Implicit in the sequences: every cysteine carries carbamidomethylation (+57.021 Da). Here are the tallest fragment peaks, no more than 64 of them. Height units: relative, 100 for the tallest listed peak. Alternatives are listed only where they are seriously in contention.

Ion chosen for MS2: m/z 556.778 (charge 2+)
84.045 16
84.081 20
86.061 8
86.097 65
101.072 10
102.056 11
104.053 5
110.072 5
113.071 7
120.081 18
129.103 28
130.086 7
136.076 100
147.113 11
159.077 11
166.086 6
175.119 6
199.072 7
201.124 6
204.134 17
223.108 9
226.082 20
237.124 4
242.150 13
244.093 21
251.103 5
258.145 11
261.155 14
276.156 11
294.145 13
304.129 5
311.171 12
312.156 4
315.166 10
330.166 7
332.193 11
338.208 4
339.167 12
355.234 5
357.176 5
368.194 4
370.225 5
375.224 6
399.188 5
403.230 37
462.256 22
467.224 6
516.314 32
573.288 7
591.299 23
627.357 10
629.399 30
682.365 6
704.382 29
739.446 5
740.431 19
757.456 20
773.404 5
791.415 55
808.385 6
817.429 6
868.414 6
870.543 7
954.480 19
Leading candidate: GTYSLESVEK
Estimated confidence: 99%
Theoretical neutral mass: 1111.5397 Da | Share of listed intensity explained: 54% | Backbone bonds with an ion: 8 of 9 | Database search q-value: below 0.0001 | Observed mass: 1111.541 Da
Identified fragments:
84.045,immonium E-H2O
84.081,immonium K-NH3
86.097,immonium L/I
102.056,immonium E
129.103,y1-H2O
130.086,y1-NH3
136.076,immonium Y
147.113,y1
159.077,b2
201.124,internal-SL
223.108,internal-YS-CO
251.103,internal-YS
258.145,y2-H2O
276.156,y2
294.145,a3
304.129,b3-H2O
312.156,internal-SLE-H2O
330.166,internal-SLE
375.224,y3
462.256,y4
573.288,y5-H2O
591.299,y5
704.382,y6
773.404,y7-H2O
791.415,y7
954.480,y8

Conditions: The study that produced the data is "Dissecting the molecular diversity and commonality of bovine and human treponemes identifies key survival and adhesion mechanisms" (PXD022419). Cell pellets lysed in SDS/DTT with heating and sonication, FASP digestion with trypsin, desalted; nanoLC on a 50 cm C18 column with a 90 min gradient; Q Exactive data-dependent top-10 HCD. Proteins were digested with trypsin. The experiment used Q Exactive as its mass spectrometer.